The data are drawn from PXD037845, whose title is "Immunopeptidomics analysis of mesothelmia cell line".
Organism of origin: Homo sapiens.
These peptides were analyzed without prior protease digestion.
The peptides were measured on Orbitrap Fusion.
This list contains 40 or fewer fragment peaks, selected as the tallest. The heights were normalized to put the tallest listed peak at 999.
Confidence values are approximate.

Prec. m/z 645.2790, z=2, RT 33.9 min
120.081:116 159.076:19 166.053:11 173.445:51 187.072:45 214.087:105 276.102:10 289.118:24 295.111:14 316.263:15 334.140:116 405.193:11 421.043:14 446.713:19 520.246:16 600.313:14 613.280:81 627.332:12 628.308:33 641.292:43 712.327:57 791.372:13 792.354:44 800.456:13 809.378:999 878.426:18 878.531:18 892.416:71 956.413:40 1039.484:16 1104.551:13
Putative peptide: GEFM(+15.99)PASRSEY (confidence 0.99)
PTMs: oxidation on M4
Chemical formula: C55H80N14O20S
Calculated mass: 1288.5394 Da
Protein match: DNA polymerase epsilon catalytic subunit A (POLE, Q07864)
Protein positions: 673-683
Residues the ladder does not order: G1-E2, S7-Y11
Fragment annotation: 120.08 [F immonium], 159.08 [a2], 187.07 [b2], 295.11 [internal FM(+15.99)], 334.14 [b3], 405.19 [y7++], 613.28 [precursor-CH4SO++], 628.31 [internal PASRSE], 641.29 [y5], 712.33 [y6], 791.37 [y7-H2O], 792.35 [y7-NH3], 809.38 [y7], 892.42 [y8-CH4SO], 956.41 [y8], 1039.48 [y9-CH4SO]